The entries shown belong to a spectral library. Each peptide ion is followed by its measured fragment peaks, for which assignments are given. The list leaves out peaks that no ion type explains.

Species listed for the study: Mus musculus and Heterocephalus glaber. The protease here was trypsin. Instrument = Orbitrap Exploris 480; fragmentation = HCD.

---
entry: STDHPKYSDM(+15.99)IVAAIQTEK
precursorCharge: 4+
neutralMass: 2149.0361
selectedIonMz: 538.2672
msms:
  129.102: 85  # y1-H2O
  147.113: 19  # y1
  242.150: 15  # VAA internal
  377.203: 30  # y3
  441.173: 21  # b4
  487.250: 15  # y4-H2O
  488.235: 29  # y4-NH3
  505.265: 29  # y4
  516.228: 18  # b9 2+
  589.744: 67  # b10 2+
  618.344: 33  # y5
  646.286: 24  # b11 2+
  689.381: 47  # y6
  760.421: 100  # y7
Confidence: secure, 99%